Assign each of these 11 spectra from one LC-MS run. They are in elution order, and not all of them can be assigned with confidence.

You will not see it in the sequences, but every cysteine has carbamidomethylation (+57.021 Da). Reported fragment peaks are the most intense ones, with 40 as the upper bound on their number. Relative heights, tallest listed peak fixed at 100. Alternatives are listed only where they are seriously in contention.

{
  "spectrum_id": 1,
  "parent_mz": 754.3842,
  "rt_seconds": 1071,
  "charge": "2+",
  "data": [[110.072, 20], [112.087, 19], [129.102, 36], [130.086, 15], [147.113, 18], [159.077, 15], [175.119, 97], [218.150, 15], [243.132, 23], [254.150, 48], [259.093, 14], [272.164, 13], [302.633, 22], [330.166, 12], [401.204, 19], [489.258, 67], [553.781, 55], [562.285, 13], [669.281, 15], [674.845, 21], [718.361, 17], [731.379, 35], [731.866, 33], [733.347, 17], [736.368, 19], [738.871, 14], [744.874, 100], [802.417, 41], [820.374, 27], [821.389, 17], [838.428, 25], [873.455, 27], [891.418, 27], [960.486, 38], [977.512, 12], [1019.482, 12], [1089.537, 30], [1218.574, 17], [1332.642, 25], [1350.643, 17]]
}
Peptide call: ASLEESAASQTTRR via the M+1 peak, probability 0.90
Elemental formula: C59H103N21O25
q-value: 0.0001
Protein match: Intersectin 2 (EmuJ_000513400, A0A068Y3U7)
Precursor neutral mass: 1506.754 Da (M+1 peak)
Fragment ions:
175.119  y1 +R
977.512  y9
489.258  y9 2+
553.781  y10 2+ +E
674.845  y12 2+ +LE
718.361  y13 2+ +S
159.077  b2 +AS
272.164  b3 +L
401.204  b4 +E
1332.642  b13
731.379  y6-NH3
802.417  y7-NH3
873.455  y8-NH3
960.486  y9-NH3
1089.537  y10-NH3
1218.574  y11-NH3
254.150  b3-H2O
744.874  p-H2O 2+
243.132  int LE
259.093  int EE
330.166  int SLE
112.087  imm R-NH3

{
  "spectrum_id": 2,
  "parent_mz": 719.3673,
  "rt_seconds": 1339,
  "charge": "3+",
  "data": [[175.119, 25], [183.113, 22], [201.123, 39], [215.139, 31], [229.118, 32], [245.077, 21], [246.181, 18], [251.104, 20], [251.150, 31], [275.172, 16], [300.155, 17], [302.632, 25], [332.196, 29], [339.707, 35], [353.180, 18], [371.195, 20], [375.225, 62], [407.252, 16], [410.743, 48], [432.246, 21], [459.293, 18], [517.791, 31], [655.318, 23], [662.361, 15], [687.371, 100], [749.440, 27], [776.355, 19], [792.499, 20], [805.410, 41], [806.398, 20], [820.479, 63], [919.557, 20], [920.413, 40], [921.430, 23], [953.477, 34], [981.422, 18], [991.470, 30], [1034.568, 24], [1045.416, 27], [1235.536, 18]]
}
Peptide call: RLHLTGAAVDEADSGTQGEVK via the M+2 peak, probability 0.99
Elemental formula: C89H148N28O34
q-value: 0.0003
Protein match: Exocyst complex component 8 (EmuJ_000902400, A0A068YGA8)
Precursor neutral mass: 2155.080 Da (M+2 peak)
Fragment ions:
246.181  y2 +VK
375.225  y3 +E
432.246  y4 +G
805.410  y8
991.470  y10 +AD
1235.536  y12 +DE
407.252  b3 +RLH
339.707  b6 2+ +LTG
749.440  b7 +A
820.479  b8 +A
410.743  b8 2+
1034.568  b10 +VD
517.791  b10 2+

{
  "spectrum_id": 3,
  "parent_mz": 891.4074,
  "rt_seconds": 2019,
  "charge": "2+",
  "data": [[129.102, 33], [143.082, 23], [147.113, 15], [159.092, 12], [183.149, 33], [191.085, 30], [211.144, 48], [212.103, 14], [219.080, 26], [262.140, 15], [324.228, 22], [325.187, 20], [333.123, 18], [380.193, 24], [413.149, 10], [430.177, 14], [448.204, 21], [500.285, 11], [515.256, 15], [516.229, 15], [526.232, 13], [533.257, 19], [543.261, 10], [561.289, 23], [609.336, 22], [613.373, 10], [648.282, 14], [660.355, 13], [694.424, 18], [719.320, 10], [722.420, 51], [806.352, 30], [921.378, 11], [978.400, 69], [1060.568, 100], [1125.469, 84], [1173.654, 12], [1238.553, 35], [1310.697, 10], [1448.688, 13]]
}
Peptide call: SMNPLLFGDSADQEEK via the M+1 peak, probability 0.99
Elemental formula: C75H117N19O29S
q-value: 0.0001
Protein match: Zinc finger protein ZPR1 (EmuJ_001174200, A0A068XU65)
Precursor neutral mass: 1780.800 Da (M+1 peak)
Fragment ions:
147.113  y1 +K
533.257  y4 +QEE
648.282  y5 +D
719.320  y6 +A
806.352  y7 +S
921.378  y8 +D
978.400  y9 +G
1125.469  y10 +F
1238.553  y11 +L
1448.688  y13 +PL
219.080  b2 +SM
333.123  b3 +N
430.177  b4 +P
543.261  b5 +L
129.102  y1-H2O
516.229  y4-NH3
413.149  b4-NH3
526.232  b5-NH3
191.085  a2
183.149  int PL-CO
211.144  int PL
212.103  int NP
324.228  int PLL
325.187  int NPL

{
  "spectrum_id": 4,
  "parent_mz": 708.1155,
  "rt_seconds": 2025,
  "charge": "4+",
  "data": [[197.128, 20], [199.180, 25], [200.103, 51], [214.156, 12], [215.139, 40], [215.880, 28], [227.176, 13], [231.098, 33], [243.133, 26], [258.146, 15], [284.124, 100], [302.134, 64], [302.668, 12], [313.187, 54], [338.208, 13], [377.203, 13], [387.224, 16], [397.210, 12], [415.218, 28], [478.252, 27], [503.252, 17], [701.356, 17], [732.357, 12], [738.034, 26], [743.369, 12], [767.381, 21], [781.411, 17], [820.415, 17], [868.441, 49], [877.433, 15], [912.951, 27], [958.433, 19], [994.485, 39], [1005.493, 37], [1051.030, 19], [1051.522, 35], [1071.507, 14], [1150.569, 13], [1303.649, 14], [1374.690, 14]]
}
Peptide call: ATEIIAQLYANHQAGQIHSGFVTTEK via the M+2 peak, probability 0.99
Elemental formula: C125H195N35O40
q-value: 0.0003
Protein match: T-complex protein 1 subunit theta (EmuJ_000683800, A0A068YAT9)
Precursor neutral mass: 2828.433 Da (M+2 peak)
Fragment ions:
377.203  y3 +TEK
478.252  y4 +T
781.411  y7 +GFV
868.441  y8 +S
1005.493  y9 +H
503.252  y9 2+
1303.649  y12 +GQI
1374.690  y13 +A
820.415  y15 2+ +HQ
877.433  y16 2+ +N
912.951  y17 2+ +A
994.485  y18 2+ +Y
1051.030  y19 2+ +L
1150.569  y21 2+ +AQ
767.381  y21 3+
302.134  b3 +ATE
415.218  b4 +I
258.146  y2-H2O
743.369  y14-NH3 2+
284.124  b3-H2O
397.210  b4-H2O
387.224  a4
199.180  int II-CO
200.103  int AQ
215.139  int EI-CO
227.176  int II
231.098  int TE
243.133  int EI
313.187  int IAQ
1051.522  y19 2+ M+1

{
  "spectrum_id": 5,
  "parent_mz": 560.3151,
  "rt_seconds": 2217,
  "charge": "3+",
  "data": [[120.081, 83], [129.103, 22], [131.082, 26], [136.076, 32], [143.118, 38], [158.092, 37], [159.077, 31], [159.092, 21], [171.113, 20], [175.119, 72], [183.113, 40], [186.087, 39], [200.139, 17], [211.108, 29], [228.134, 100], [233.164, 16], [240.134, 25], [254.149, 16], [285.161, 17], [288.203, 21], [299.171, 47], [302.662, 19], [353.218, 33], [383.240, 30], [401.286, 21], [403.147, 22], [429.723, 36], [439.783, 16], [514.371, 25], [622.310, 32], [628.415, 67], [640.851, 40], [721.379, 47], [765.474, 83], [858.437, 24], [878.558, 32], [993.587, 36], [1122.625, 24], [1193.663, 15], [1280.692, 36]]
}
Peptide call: INAVSAEDLHNLLIR via the M+1 peak, probability 0.99
Elemental formula: C73H124N22O23
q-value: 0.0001
Protein match: Alpha-MPP (EmuJ_000058800, A0A087VXI4)
Precursor neutral mass: 1677.923 Da (M+1 peak)
Fragment ions:
175.119  y1 +R
288.203  y2 +I
401.286  y3 +L
514.371  y4 +L
628.415  y5 +N
765.474  y6 +H
383.240  y6 2+
878.558  y7 +L
439.783  y7 2+
993.587  y8 +D
1122.625  y9 +E
1193.663  y10 +A
1280.692  y11 +S
640.851  y11 2+
228.134  b2 +IN
299.171  b3 +A
158.092  y1-NH3
211.108  b2-NH3
200.139  a2
131.082  int SA-CO
143.118  int AV-CO
159.077  int SA
171.113  int AV
186.087  int NA
403.147  int SAED

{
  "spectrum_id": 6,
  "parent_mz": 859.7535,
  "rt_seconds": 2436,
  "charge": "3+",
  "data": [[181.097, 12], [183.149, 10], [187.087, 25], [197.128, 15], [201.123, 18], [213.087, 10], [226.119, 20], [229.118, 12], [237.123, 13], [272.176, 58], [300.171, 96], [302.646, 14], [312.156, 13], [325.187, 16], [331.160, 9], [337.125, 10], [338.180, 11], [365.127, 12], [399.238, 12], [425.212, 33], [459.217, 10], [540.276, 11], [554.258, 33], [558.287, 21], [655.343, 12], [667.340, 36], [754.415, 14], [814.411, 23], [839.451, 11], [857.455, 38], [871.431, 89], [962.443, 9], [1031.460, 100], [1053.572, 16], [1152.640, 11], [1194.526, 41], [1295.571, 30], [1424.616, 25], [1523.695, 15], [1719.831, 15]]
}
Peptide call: LWVSDKQPVVETYCGFIESYR via the M+1 peak, probability 0.99
Elemental formula: C118H174N28O35S
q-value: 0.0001
Protein match: Dipeptidyl peptidase 3 (EmuJ_001028100, A0A068YK72)
Precursor neutral mass: 2576.239 Da (M+1 peak)
Fragment ions:
338.180  y2 +YR
425.212  y3 +S
554.258  y4 +E
667.340  y5 +I
814.411  y6 +F
871.431  y7 +G
1031.460  y8 +C
1194.526  y9 +Y
1295.571  y10 +T
1424.616  y11 +E
1523.695  y12 +V
300.171  b2 +LW
399.238  b3 +V
857.455  b7
1053.572  b9 +PV
1152.640  b10 +V
272.176  a2
197.128  int PV
201.123  int VE-CO
226.119  int QP
229.118  int VE
325.187  int QPV
331.160  int SDK
365.127  int CGF
459.217  int SDKQ

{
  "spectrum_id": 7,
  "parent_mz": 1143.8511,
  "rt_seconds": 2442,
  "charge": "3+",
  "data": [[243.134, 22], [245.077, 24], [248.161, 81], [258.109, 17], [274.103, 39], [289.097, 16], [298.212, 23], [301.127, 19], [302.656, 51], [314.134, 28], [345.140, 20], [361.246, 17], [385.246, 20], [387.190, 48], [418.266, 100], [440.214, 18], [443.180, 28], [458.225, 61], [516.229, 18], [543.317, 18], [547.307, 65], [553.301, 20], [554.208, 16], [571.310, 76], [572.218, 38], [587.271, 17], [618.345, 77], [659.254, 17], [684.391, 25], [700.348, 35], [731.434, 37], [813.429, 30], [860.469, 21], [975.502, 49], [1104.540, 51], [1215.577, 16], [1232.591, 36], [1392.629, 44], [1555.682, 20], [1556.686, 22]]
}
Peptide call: AIISGEIEPTDEESTWNYCQEDELAEGLTK via the M+2 peak, probability 0.95
Elemental formula: C146H223N35O58S
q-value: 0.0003
Protein match: Nucleosome assembly protein (EmuJ_001042500, A0A068YKL8)
Precursor neutral mass: 3428.531 Da (M+2 peak)
Fragment ions:
248.161  y2 +TK
361.246  y3 +L
418.266  y4 +G
547.307  y5 +E
618.345  y6 +A
731.434  y7 +L
860.469  y8 +E
975.502  y9 +D
1104.540  y10 +E
1232.591  y11 +Q
1392.629  y12 +C
1555.682  y13 +Y
298.212  b3 +AII
385.246  b4 +S
571.310  b6 +GE
684.391  b7 +I
813.429  b8 +E
1215.577  y11-NH3
1556.686  y27-H2O 2+
553.301  b6-H2O
543.317  a6
243.134  int EI
245.077  int DE
258.109  int QE
274.103  int SGE
289.097  int CQ
301.127  int WN
314.134  int PTD
387.190  int ISGE
443.180  int EPTD
572.218  int PTDEE
659.254  int PTDEES

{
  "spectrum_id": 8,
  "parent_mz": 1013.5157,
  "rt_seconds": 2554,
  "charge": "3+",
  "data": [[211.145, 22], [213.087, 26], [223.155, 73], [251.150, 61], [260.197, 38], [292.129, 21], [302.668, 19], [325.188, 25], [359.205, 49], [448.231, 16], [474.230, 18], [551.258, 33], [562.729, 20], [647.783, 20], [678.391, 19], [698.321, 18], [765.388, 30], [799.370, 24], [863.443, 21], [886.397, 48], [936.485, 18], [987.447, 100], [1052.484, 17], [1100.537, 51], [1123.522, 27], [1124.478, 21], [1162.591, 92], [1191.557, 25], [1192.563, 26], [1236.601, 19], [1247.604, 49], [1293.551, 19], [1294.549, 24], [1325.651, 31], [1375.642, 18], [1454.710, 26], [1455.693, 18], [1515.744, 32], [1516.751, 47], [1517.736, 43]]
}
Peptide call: HINTIVNMENSGLTYLLANERYDDIK via the M+2 peak, probability 0.55; else something unlisted, probability 0.45
Precursor neutral mass: 3037.525 Da (M+2 peak)
Fragment ions:
260.197  y2 +IK
1052.484  y8
1123.522  y9 +A
1236.601  y10 +L
251.150  b2 +HI
678.391  b6
448.231  b4-H2O
223.155  a2

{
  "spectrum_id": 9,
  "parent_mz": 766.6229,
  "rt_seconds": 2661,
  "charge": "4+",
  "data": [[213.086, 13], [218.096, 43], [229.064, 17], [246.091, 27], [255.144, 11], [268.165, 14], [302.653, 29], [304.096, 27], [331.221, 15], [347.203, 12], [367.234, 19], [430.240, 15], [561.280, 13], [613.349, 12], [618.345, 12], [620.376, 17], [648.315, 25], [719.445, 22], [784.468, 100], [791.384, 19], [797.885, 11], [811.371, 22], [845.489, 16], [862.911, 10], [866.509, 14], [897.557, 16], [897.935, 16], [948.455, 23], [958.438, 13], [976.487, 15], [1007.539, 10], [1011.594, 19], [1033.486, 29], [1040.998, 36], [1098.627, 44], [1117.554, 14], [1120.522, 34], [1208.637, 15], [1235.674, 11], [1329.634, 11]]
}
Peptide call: NMDGMVTGEDVR[Deamidated]DFFIHSNLPQTVLAR, probability 0.30; else something unlisted, probability 0.70
Precursor neutral mass: 3062.462 Da
Fragment ions:
784.468  y7
897.557  y8 +L
1011.594  y9 +N
1098.627  y10 +S
1235.674  y11 +H
618.345  y11 2+
1007.539  y17 2+
246.091  b2 +NM
229.064  b2-NH3
218.096  a2
304.096  int MDG

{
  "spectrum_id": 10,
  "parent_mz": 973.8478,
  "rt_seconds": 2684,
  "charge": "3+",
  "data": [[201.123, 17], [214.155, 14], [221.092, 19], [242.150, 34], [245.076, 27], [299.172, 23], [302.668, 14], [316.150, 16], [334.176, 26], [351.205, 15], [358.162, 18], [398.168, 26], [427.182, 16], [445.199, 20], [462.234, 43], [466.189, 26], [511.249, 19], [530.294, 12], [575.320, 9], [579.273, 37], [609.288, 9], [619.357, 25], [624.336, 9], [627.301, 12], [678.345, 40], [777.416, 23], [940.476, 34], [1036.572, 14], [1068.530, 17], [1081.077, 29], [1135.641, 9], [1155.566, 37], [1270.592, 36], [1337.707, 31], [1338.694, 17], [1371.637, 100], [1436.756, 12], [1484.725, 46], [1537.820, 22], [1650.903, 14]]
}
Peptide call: SLDELSLPDGQILTVSDVTTSKPLSFR via the M+1 peak, probability 0.90
Elemental formula: C128H212N32O45
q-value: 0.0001
Protein match: NEDD8-activating enzyme E1 catalytic subunit (EmuJ_000970100, A0A068YI94)
Precursor neutral mass: 2918.522 Da (M+1 peak)
Fragment ions:
619.357  y5
1036.572  y9
1135.641  y10 +V
1337.707  y12 +SD
1436.756  y13 +V
1537.820  y14 +T
1650.903  y15 +L
1081.077  y20 2+
201.123  b2 +SL
316.150  b3 +D
445.199  b4 +E
1155.566  b11
427.182  b4-H2O
627.301  b6-H2O
299.172  int GQI
358.162  int LDE
398.168  int PDGQ
511.249  int PDGQI
624.336  int PDGQIL

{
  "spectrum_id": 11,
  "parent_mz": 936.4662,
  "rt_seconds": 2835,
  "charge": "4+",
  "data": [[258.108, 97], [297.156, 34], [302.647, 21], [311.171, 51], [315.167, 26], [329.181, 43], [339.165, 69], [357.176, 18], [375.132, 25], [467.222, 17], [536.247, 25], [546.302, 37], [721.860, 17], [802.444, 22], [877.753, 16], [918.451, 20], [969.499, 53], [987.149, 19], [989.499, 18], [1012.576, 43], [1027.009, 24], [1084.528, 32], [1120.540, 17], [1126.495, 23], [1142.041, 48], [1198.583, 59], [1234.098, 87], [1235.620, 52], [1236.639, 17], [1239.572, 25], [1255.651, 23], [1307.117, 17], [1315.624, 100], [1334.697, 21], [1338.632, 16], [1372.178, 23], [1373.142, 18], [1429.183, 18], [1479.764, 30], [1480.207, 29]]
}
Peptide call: EQVQSVLTNLYALDDDLGRYNTLMSLQDRNEK via the M+1 peak, probability 0.85; else something unlisted, probability 0.15
Elemental formula: C159H257N45O57S
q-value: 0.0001
Protein match: NADP dependent malic enzyme (EmuJ_000695200, A0A068Y3R1)
Precursor neutral mass: 3741.836 Da (M+1 peak)
Fragment ions:
546.302  y4
989.499  y8
1120.540  y9 +M
1334.697  y11 +TL
969.499  y16 2+
1027.009  y17 2+ +D
1084.528  y18 2+ +D
1142.041  y19 2+ +D
1198.583  y20 2+ +L
1234.098  y21 2+ +A
1315.624  y22 2+ +Y
1372.178  y23 2+ +L
1429.183  y24 2+ +N
258.108  b2 +EQ
357.176  b3 +V
1307.117  y22-NH3 2+
339.165  b3-H2O
467.222  b4-H2O
329.181  a3
297.156  int VQS-H2O
315.167  int VQS

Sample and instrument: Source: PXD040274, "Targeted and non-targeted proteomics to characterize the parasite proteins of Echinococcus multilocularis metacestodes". The sample material stems from Echinococcus multilocularis. Recorded for this sample: material: metacestode vesicle tissue; method: nanoLC C18, Q Exactive, data-dependent label-free. Digestion protease: trypsin. Fragmented using HCD.